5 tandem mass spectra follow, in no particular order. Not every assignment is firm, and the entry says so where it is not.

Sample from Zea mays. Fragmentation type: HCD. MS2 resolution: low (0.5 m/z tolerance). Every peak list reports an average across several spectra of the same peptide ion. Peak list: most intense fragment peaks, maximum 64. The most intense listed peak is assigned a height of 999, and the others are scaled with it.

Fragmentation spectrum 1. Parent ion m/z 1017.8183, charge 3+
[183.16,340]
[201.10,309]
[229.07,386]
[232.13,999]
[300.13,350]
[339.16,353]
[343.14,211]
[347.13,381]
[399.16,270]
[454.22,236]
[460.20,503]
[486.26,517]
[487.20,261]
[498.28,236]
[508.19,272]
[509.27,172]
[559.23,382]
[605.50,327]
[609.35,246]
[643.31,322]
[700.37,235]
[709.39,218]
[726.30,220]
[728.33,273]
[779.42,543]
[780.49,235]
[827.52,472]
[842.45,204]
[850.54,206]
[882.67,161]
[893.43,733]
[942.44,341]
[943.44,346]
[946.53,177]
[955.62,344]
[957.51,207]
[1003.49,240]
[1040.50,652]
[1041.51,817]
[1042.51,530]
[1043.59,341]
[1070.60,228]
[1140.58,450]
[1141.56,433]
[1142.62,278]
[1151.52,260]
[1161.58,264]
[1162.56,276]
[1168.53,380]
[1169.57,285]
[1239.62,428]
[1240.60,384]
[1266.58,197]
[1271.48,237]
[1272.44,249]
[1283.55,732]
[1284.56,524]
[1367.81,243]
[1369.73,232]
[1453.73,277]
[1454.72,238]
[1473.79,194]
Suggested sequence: GFGFVTMSSVEEVEVAVDQFNGYVLDGR (confident)
Peaks accounted for:
[183.16,340] "?"
[201.10,309] "?"
[229.07,386] "?"
[232.13,999] "y2"
[300.13,350] "?"
[339.16,353] "?"
[343.14,211] "?"
[347.13,381] "y3"
[399.16,270] "?"
[454.22,236] "?"
[460.20,503] "y4"
[486.26,517] "?"
[487.20,261] "?"
[498.28,236] "?"
[508.19,272] "b5"
[509.27,172] "?"
[559.23,382] "y5"
[605.50,327] "?"
[609.35,246] "b6"
[643.31,322] "?"
[700.37,235] "?"
[709.39,218] "?"
[726.30,220] "?"
[728.33,273] "?"
[779.42,543] "y7"
[780.49,235] "y7 M+1"
[827.52,472] "?"
[842.45,204] "?"
[850.54,206] "?"
[882.67,161] "?"
[893.43,733] "y8"
[942.44,341] "b18(2+)"
[943.44,346] "?"
[946.53,177] "y17-18(2+)"
[955.62,344] "y17(2+)"
[957.51,207] "?"
[1003.49,240] "?"
[1040.50,652] "y9"
[1041.51,817] "?"
[1042.51,530] "?"
[1043.59,341] "?"
[1070.60,228] "?"
[1140.58,450] "?"
[1141.56,433] "?"
[1142.62,278] "?"
[1151.52,260] "y10-17"
[1161.58,264] "?"
[1162.56,276] "?"
[1168.53,380] "y10"
[1169.57,285] "y10 M+1"
[1239.62,428] "?"
[1240.60,384] "?"
[1266.58,197] "y11-17"
[1271.48,237] "b12"
[1272.44,249] "y23(2+)"
[1283.55,732] "y11"
[1284.56,524] "y11 M+1"
[1367.81,243] "?"
[1369.73,232] "?"
[1453.73,277] "y13"
[1454.72,238] "y13 M+1"
[1473.79,194] "?"

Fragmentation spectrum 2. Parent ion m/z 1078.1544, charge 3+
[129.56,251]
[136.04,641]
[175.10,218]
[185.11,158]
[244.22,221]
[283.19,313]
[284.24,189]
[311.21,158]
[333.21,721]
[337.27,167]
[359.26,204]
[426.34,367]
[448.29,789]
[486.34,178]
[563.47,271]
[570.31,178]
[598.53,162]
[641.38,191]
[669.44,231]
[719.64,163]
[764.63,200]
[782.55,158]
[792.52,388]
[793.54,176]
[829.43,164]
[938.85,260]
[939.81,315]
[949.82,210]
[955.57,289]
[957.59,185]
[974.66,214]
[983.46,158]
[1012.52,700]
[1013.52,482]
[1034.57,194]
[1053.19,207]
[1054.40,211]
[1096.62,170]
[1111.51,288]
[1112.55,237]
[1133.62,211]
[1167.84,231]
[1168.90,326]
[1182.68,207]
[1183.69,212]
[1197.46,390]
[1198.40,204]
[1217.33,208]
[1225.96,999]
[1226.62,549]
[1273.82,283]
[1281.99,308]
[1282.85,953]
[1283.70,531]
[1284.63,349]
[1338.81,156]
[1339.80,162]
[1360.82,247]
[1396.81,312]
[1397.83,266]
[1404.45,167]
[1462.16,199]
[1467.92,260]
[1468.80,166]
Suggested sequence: FYDSGVLGGAC(cam)GTDLN(deam)HAITAVGYGTAN(deam)DGTR (confident)
Peaks accounted for:
[129.56,251] "?"
[136.04,641] "imm Y"
[175.10,218] "y1"
[185.11,158] "?"
[244.22,221] "?"
[283.19,313] "a2"
[284.24,189] "?"
[311.21,158] "b2"
[333.21,721] "y3"
[337.27,167] "?"
[359.26,204] "?"
[426.34,367] "b3"
[448.29,789] "y4"
[486.34,178] "?"
[563.47,271] "y5"
[570.31,178] "b5"
[598.53,162] "?"
[641.38,191] "a6"
[669.44,231] "b6"
[719.64,163] "?"
[764.63,200] "b7-18"
[782.55,158] "b7"
[792.52,388] "y8"
[793.54,176] "y8 M+1"
[829.43,164] "?"
[938.85,260] "?"
[939.81,315] "?"
[949.82,210] "?"
[955.57,289] "y9"
[957.59,185] "?"
[974.66,214] "y19(2+)"
[983.46,158] "?"
[1012.52,700] "y10"
[1013.52,482] "y10 M+1"
[1034.57,194] "?"
[1053.19,207] "?"
[1054.40,211] "?"
[1096.62,170] "?"
[1111.51,288] "y11 or b22(2+)"
[1112.55,237] "?"
[1133.62,211] "y22(2+)"
[1167.84,231] "?"
[1168.90,326] "y23(2+)"
[1182.68,207] "y12"
[1183.69,212] "?"
[1197.46,390] "y24(2+)"
[1198.40,204] "?"
[1217.33,208] "y25-18(2+)"
[1225.96,999] "y25(2+)"
[1226.62,549] "?"
[1273.82,283] "y26-18(2+)"
[1281.99,308] "?"
[1282.85,953] "y26(2+)"
[1283.70,531] "?"
[1284.63,349] "?"
[1338.81,156] "?"
[1339.80,162] "?"
[1360.82,247] "y28(2+)"
[1396.81,312] "y14"
[1397.83,266] "y14 M+1"
[1404.45,167] "y29(2+)"
[1462.16,199] "y30(2+)"
[1467.92,260] "y15"
[1468.80,166] "y15 M+1"

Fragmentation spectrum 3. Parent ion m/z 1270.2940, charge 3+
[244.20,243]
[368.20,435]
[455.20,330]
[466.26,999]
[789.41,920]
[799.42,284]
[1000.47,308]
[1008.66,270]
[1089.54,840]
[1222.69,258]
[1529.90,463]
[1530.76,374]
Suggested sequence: GKPVAVVVLDGWGEANPDQYN(deam)C(cam)IHVAQTPVMDSLK (unlikely); else GKPVAVVVLDGWGEANPDQ(deam)YNC(cam)IHVAQTPVMDSLK (unlikely); else GKPVAVVVLDGWGEAN(deam)PDQYNC(cam)IHVAQTPVMDSLK (unlikely)
The site of the modification is ambiguous.
Peaks accounted for for the first candidate:
[244.20,243] "?"
[368.20,435] "?"
[455.20,330] "?"
[466.26,999] "?"
[789.41,920] "y7"
[799.42,284] "?"
[1000.47,308] "y9-18"
[1008.66,270] "?"
[1089.54,840] "y10"
[1222.69,258] "?"
[1529.90,463] "y27(2+)"
[1530.76,374] "?"

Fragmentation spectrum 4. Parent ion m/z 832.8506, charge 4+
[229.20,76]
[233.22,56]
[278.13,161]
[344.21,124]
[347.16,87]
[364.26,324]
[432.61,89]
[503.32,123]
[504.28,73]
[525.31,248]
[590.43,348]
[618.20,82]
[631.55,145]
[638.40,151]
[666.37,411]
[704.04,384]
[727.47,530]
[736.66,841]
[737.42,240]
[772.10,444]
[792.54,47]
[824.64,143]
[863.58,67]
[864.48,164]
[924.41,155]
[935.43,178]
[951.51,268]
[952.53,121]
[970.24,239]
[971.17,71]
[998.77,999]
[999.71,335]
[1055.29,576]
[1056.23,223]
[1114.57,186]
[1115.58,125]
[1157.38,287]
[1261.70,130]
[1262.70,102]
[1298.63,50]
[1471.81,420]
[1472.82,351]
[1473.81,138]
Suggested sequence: GGYSC(cam)N(deam)NDM(ox)GFLGSAGHDPLFYSHHSNVDR (possible); else GGYSC(cam)NN(deam)DM(ox)GFLGSAGHDPLFYSHHSNVDR (possible); else GGYSC(cam)NNDM(ox)GFLGSAGHDPLFYSHHSN(deam)VDR (unlikely)
The site of the modification is ambiguous.
Peaks accounted for for the first candidate:
[229.20,76] "?"
[233.22,56] "?"
[278.13,161] "b3"
[344.21,124] "?"
[347.16,87] "b4-18"
[364.26,324] "y6(2+)"
[432.61,89] "?"
[503.32,123] "y4"
[504.28,73] "?"
[525.31,248] "b5"
[590.43,348] "y5"
[618.20,82] "y16(3+)"
[631.55,145] "y10(2+)"
[638.40,151] "?"
[666.37,411] "y18(3+)"
[704.04,384] "y19(3+)"
[727.47,530] "y6"
[736.66,841] "y12(2+)"
[737.42,240] "?"
[772.10,444] "y21(3+)"
[792.54,47] "?"
[824.64,143] "?"
[863.58,67] "?"
[864.48,164] "y7"
[924.41,155] "?"
[935.43,178] "?"
[951.51,268] "y8"
[952.53,121] "y8 M+1"
[970.24,239] "y17(2+)"
[971.17,71] "?"
[998.77,999] "y18(2+)"
[999.71,335] "?"
[1055.29,576] "y19(2+)"
[1056.23,223] "?"
[1114.57,186] "y9"
[1115.58,125] "y9 M+1"
[1157.38,287] "y21(2+)"
[1261.70,130] "y10"
[1262.70,102] "y10 M+1"
[1298.63,50] "?"
[1471.81,420] "y12"
[1472.82,351] "y12 M+1"
[1473.81,138] "?"

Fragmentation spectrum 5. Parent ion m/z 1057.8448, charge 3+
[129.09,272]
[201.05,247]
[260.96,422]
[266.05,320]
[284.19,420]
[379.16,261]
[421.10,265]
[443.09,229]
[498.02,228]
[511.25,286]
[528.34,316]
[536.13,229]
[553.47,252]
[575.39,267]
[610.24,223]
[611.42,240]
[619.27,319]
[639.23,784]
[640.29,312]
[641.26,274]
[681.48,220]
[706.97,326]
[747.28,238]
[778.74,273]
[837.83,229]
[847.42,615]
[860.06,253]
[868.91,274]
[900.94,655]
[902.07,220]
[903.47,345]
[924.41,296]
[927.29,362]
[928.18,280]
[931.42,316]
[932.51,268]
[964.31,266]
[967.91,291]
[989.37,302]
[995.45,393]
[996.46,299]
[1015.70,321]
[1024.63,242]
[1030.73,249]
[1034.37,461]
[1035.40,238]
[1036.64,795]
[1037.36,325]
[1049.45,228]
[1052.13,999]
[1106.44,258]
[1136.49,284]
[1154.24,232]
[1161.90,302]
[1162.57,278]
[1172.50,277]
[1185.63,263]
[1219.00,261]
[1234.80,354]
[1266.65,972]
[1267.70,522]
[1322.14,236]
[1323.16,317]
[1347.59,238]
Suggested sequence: IM(ox)IHQPLGGAQGQETDLEIQ(deam)ANEM(ox)LHHK (probable); else IM(ox)IHQPLGGAQGQETDLEIQAN(deam)EM(ox)LHHK (unlikely)
The site of the modification is ambiguous.
Peaks accounted for for the first candidate:
[129.09,272] "y1-18"
[201.05,247] "?"
[260.96,422] "b2"
[266.05,320] "y2-18"
[284.19,420] "y2"
[379.16,261] "?"
[421.10,265] "y3"
[443.09,229] "?"
[498.02,228] "?"
[511.25,286] "b4"
[528.34,316] "?"
[536.13,229] "?"
[553.47,252] "?"
[575.39,267] "?"
[610.24,223] "b12(2+)"
[611.42,240] "?"
[619.27,319] "y10(2+)"
[639.23,784] "b5"
[640.29,312] "b5 M+1"
[641.26,274] "?"
[681.48,220] "y5"
[706.97,326] "?"
[747.28,238] "?"
[778.74,273] "?"
[837.83,229] "b16-18(2+)"
[847.42,615] "?"
[860.06,253] "?"
[868.91,274] "?"
[900.94,655] "?"
[902.07,220] "?"
[903.47,345] "b17(2+)"
[924.41,296] "y7"
[927.29,362] "?"
[928.18,280] "?"
[931.42,316] "?"
[932.51,268] "?"
[964.31,266] "?"
[967.91,291] "b18(2+) or y16-18(2+)"
[989.37,302] "?"
[995.45,393] "y8"
[996.46,299] "y8 M+1"
[1015.70,321] "?"
[1024.63,242] "b19(2+)"
[1030.73,249] "?"
[1034.37,461] "b10"
[1035.40,238] "b10 M+1"
[1036.64,795] "?"
[1037.36,325] "?"
[1049.45,228] "?"
[1052.13,999] "precursor-18(3+)"
[1106.44,258] "y9-18"
[1136.49,284] "?"
[1154.24,232] "?"
[1161.90,302] "y21(2+)"
[1162.57,278] "b11"
[1172.50,277] "b22-18(2+)"
[1185.63,263] "?"
[1219.00,261] "y22(2+)"
[1234.80,354] "?"
[1266.65,972] "?"
[1267.70,522] "?"
[1322.14,236] "y24-18(2+)"
[1323.16,317] "?"
[1347.59,238] "b13"